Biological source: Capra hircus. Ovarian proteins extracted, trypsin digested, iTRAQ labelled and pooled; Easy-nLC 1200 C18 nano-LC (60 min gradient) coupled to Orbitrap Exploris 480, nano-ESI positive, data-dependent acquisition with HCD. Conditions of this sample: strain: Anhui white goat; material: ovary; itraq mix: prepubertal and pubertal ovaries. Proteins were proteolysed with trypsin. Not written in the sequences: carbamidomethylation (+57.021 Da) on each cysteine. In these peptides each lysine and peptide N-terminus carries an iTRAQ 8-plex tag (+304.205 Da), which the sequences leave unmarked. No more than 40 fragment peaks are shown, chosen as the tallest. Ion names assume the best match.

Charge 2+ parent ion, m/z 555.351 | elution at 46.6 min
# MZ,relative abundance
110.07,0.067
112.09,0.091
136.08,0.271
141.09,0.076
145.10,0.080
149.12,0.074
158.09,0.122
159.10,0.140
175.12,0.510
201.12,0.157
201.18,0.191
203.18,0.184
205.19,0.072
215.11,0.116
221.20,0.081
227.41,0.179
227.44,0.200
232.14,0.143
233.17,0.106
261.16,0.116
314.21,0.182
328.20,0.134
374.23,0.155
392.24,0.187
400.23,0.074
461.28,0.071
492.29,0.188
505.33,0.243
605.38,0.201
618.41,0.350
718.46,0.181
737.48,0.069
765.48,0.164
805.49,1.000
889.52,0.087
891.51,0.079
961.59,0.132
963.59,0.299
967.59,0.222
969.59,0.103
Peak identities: {"112.09": "Imm-R-NH3", "158.09": "y1-NH3", "175.12": "y1", "215.11": "y2-NH3", "232.14": "y2", "328.20": "y3-NH3", "392.24": "b1", "492.29": "y4", "505.33": "b2", "605.38": "y5", "618.41": "b3", "718.46": "y6", "765.48": "b4"}
Proposed peptide: SLLFIGR
Probability: 95%
Modified residues: only the fixed ones
Chemical formula: C45[13C]7H88N13[15N]O12
Bonds covered: 6 of 6
Residues the ladder does not order: none